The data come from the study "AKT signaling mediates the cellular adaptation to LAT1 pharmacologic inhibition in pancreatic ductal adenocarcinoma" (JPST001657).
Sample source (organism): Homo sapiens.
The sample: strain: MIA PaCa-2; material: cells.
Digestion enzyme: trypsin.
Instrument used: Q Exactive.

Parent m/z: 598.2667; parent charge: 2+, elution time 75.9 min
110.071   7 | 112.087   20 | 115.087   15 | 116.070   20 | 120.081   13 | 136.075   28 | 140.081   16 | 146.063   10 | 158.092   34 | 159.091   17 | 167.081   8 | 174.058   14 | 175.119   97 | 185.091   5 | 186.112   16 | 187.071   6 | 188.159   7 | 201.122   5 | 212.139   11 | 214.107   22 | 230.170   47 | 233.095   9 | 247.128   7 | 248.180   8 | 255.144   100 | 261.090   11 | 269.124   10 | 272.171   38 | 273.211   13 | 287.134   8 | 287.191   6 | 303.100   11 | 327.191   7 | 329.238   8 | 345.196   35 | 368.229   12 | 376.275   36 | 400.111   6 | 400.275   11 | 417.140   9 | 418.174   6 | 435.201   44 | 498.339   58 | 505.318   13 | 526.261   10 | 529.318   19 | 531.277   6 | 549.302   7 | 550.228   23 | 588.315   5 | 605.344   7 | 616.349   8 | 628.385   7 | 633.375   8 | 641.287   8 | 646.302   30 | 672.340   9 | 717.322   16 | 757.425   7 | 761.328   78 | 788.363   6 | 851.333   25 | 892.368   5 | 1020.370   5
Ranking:
#1 (tmt)-DWN(deam)DMER (confidence 99%)
Mods: a TMT 6/10/11-plex tag on the N-terminus and deamidation on N3 | Formula: C47[13C]4H75N12[15N]O18S | Mass error: +0.9 ppm | Explained intensity: 41% | Bonds covered: 6 of 6 | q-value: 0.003 | Observed mass: 1194.519 Da
Peak assignments:
110.071   7 "n/a" | 112.087   20 "Imm-R-17" | 115.087   15 "n/a" | 116.070   20 "n/a" | 120.081   13 "n/a" | 136.075   28 "n/a" | 140.081   16 "n/a" | 146.063   10 "n/a" | 158.092   34 "y1-17" | 159.091   17 "Imm-W" | 167.081   8 "n/a" | 174.058   14 "n/a" | 175.119   97 "y1" | 185.091   5 "n/a" | 186.112   16 "n/a" | 187.071   6 "n/a" | 188.159   7 "n/a" | 201.122   5 "n/a" | 212.139   11 "n/a" | 214.107   22 "n/a" | 230.170   47 "whole tag" | 233.095   9 "n/a" | 247.128   7 "n/a" | 248.180   8 "n/a" | 255.144   100 "n/a" | 261.090   11 "n/a" | 269.124   10 "n/a" | 272.171   38 "n/a" | 273.211   13 "n/a" | 287.134   8 "y2-17" | 287.191   6 "n/a" | 303.100   11 "n/a" | 327.191   7 "n/a" | 329.238   8 "n/a" | 345.196   35 "b1" | 368.229   12 "n/a" | 376.275   36 "n/a" | 400.111   6 "n/a" | 400.275   11 "n/a" | 417.140   9 "internal WN(deam)D" | 418.174   6 "y3-17" | 435.201   44 "y3" | 498.339   58 "n/a" | 505.318   13 "n/a" | 526.261   10 "n/a" | 529.318   19 "n/a" | 531.277   6 "b2" | 549.302   7 "n/a" | 550.228   23 "y4" | 588.315   5 "n/a" | 605.344   7 "n/a" | 616.349   8 "n/a" | 628.385   7 "n/a" | 633.375   8 "n/a" | 641.287   8 "n/a" | 646.302   30 "b3" | 672.340   9 "n/a" | 717.322   16 "n/a" | 757.425   7 "n/a" | 761.328   78 "b4" | 788.363   6 "n/a" | 851.333   25 "y6" | 892.368   5 "b5" | 1020.370   5 "n/a"